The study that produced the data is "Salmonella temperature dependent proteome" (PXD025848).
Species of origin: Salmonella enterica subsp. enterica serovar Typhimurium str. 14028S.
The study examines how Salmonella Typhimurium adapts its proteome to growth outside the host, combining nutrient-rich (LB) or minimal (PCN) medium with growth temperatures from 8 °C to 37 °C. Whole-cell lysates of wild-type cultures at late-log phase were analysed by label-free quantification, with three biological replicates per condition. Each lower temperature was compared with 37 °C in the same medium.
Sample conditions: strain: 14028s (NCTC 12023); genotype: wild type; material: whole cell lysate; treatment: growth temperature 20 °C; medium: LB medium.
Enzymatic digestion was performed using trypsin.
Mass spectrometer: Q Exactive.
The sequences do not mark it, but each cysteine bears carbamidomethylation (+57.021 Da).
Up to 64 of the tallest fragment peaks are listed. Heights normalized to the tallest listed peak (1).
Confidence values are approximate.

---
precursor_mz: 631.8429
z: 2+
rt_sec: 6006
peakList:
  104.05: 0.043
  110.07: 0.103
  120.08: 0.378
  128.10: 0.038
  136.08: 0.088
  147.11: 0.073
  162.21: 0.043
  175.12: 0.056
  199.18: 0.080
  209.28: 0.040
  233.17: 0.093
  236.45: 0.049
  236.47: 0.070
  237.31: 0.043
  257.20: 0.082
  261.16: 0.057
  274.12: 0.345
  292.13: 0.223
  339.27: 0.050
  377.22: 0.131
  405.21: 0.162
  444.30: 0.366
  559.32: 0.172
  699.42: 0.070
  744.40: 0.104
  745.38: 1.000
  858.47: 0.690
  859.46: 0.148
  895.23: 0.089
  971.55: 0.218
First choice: GSFLIDAN(+0.98)GIVR (prob. 0.99)
Mods: deamidation on N8 | Monoisotopic mass: 1261.6667 Da | Error: +3.6 ppm | Measured neutral mass: 1261.671 Da | Order taken from the database: G1-F3, D6-A7, G9-V11
Fragment matches: 120.08 imm(F), 175.12 y1+, 233.17 int. FL-CO, 261.16 int. FL, 274.12 b3-H2O+, 292.13 b3+, 377.22 a4+, 405.21 b4+, 444.30 y4+, 559.32 y5+, 745.38 y7+, 858.47 y8+, 971.55 y9+